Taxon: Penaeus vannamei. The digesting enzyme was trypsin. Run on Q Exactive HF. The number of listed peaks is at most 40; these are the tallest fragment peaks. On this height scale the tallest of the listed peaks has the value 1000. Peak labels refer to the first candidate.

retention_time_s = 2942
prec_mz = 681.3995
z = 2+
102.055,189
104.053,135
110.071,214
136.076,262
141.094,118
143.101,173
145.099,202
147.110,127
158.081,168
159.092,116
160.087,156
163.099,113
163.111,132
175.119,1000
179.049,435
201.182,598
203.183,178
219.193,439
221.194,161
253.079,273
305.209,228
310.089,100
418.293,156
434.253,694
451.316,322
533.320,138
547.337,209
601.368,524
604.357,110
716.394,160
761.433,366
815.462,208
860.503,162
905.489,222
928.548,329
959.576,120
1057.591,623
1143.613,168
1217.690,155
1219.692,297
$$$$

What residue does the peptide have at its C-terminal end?
That is arginine (R).

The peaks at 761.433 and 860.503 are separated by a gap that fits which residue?
The spacing of 99.070 matches valine (V), whose residue mass is 99.068.

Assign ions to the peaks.
175.119 [y1 +R], 601.368 [y5], 716.394 [y6 +D], 815.462 [y7 +V], 928.548 [y8 +I], 434.253 [b1 +[+304.2054]-E], 547.337 [b2 +I], 761.433 [b4 +VD], 860.503 [b5 +V], 959.576 [b6 +V], 102.055 [imm. E]

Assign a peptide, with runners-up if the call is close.
[+304.2054]-EIVDVVLDR (high, 99%)

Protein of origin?
Tubulin alpha chain (C7M84_012671, A0A3R7PK45), residues 113 to 121.

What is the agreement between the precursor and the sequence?
The deviation from the calculated m/z of 681.4007 is -1.8 ppm.

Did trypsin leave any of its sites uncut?
Zero missed sites.